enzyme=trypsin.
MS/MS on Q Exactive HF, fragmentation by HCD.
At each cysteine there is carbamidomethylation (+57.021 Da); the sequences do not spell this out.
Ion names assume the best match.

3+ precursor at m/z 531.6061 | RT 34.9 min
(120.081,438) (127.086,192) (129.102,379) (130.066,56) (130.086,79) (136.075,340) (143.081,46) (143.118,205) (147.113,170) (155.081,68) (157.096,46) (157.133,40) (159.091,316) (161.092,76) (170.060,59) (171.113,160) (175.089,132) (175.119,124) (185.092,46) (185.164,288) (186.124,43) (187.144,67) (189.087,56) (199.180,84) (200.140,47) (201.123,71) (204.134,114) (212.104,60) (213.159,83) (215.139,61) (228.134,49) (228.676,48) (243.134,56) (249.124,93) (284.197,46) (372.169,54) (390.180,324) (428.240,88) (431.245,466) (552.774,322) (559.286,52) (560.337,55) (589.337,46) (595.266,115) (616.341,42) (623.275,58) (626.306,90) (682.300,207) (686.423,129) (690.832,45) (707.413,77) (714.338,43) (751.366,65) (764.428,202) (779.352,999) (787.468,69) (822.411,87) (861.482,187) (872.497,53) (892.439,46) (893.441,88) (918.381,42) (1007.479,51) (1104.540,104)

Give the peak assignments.
175.12: y1; 623.28: y5; 751.37: y6; 822.41: y7; 893.44: y8; 1007.48: y9; 1104.54: y10; 552.77: y10(2+); 626.31: y11(2+); 690.83: y12(2+); 213.16: b2; 185.16: a2; 120.08: Imm-F

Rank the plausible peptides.
VIEFPNAAKDEFGR
Conf.: firm

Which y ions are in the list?
y1, y5, y6, y7, y8, y9, y10, y11 and y12.

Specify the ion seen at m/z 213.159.
The signal at m/z 213.159 corresponds to b2, namely the first 2 residues (VI), charge 1+.

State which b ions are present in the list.
b2.

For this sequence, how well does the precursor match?
The mass error is -1.9 ppm, as the calculated m/z is 531.6071.